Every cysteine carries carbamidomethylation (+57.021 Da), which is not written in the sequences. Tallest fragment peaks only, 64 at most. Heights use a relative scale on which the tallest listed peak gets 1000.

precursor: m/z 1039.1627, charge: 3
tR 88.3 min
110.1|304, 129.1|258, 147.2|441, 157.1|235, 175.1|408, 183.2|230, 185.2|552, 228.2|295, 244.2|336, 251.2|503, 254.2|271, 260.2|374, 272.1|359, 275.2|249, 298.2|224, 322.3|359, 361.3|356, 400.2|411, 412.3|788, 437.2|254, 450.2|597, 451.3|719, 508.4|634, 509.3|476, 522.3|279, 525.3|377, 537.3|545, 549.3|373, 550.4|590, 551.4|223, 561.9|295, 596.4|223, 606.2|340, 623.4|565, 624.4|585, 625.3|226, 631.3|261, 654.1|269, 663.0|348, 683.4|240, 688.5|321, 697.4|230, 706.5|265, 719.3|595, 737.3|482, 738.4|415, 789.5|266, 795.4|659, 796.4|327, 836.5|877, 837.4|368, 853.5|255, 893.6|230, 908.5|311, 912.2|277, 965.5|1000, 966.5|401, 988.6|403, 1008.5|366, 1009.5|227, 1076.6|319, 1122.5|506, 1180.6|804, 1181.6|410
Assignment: FDHHSIVGDNW[Oxidation]SPSLNLSQGLGDDFTLK (confidence 0.90)
Calculated monoisotopic mass: 3114.4683 Da | Mass error: -0.6 ppm | Matched intensity: 56% | Backbone bonds with an ion: 21 of 27 | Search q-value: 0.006 | Residues the ladder does not order: F1-H3, P13-N16, S18-Q19
Ions assigned: y9 965.5, b7 836.5, y11 1180.6, y7 795.4, y4 508.4, b6-H2O 719.3, b5 624.4, y5 623.4, b4 537.3, b10 1122.5, b6 737.3, y1 147.2, y6 738.4, b3 400.2, y11 13C 1181.6, y9 13C 966.5, y2 260.2, b7 13C 837.4, b9 1008.5, y3 361.3, b11++ 663.0, y7 13C 796.4, y8 908.5, imm H 110.1, b10++ 561.9, b16++ 912.2, b14-H2O++ 789.5, b12++ 706.5, y1-H2O 129.1, b8 893.6, b9 13C 1009.5, b5 13C 625.3, a5 596.4

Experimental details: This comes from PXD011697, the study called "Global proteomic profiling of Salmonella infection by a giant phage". Conditions of this sample: organism: Salmonella enterica serovar Typhimurium; material: cells; medium: M9CA medium with glucose. The protease here was trypsin. Run on Orbitrap Fusion Lumos. Fragment tolerance: 0.5 m/z.